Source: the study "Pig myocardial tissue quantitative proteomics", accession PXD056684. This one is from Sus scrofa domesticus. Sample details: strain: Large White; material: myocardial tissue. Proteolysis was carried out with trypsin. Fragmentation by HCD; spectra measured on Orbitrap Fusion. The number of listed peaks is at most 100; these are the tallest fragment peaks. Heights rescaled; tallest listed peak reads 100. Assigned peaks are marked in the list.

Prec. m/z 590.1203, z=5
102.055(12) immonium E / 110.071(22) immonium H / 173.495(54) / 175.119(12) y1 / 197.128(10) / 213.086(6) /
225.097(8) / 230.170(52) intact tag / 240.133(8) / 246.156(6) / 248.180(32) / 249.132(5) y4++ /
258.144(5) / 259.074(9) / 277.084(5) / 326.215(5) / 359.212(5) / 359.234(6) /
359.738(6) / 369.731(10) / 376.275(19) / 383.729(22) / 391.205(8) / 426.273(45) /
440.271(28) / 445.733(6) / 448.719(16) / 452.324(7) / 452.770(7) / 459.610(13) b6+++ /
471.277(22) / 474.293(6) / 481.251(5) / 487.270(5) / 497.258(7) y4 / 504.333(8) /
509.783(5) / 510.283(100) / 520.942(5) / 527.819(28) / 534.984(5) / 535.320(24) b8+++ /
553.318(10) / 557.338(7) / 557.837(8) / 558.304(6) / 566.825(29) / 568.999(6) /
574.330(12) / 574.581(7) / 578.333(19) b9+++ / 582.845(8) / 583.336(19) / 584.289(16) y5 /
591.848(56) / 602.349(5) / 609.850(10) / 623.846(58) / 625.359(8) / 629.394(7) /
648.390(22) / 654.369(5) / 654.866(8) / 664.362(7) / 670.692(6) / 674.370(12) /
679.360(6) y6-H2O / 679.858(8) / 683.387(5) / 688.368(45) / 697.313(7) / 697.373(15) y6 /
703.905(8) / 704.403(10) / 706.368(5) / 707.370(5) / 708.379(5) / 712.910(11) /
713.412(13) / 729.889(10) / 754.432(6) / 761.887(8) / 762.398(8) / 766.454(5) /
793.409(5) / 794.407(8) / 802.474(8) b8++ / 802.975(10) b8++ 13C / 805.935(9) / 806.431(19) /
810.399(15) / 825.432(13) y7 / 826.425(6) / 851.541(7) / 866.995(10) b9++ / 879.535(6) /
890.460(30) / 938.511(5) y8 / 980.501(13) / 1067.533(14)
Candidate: (tmt)-K(tmt)K(tmt)MEGDLNEM(ox)EIQLSHANR
Estimated probability: 0.90
Alternatives: none in contention
Modified residues: a TMT 6/10/11-plex tag on the N-terminus, a TMT 6/10/11-plex tag on K1, a TMT 6/10/11-plex tag on K2 and oxidation on M10; Theoretical neutral mass: 2945.5671 Da; Error: -0.7 ppm; Measured neutral mass: 2945.565 Da; Order not fixed by the main ion series: K1-D6, L7-N8, M10-E11, H16-N18